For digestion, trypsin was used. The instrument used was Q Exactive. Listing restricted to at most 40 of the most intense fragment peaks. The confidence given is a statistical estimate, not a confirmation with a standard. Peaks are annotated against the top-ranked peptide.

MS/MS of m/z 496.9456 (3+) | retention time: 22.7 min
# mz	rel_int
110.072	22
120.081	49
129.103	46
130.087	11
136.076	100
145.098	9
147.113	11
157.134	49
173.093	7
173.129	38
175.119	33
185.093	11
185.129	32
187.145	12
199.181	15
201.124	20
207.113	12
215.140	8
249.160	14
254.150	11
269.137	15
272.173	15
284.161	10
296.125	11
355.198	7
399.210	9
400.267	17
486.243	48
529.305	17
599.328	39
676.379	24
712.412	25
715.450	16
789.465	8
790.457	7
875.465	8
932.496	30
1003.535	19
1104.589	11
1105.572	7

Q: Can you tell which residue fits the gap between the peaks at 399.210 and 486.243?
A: The step is 87.033; serine (S) has residue mass 87.032 and matches it.

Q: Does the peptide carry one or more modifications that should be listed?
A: Nope.

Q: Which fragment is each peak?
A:
110.07 → immonium H
136.08 → immonium Y
145.10 → int(TA-CO)
157.13 → a(2)
173.09 → int(TA)
173.13 → int(SL-CO)
175.12 → y(1)
185.13 → b(2)
187.15 → int(LT-CO)
201.12 → int(SL)
215.14 → int(LT)
254.15 → b(3)-H2O
399.21 → y(3)
486.24 → y(4)
599.33 → y(5)
712.41 → y(6)
932.50 → y(8)
1003.54 → y(9)
1104.59 → y(10)

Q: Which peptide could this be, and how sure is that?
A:
1. IASLTAGYLISSHR - high

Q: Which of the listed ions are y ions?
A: y1, y3, y4, y5, y6, y8, y9 and y10.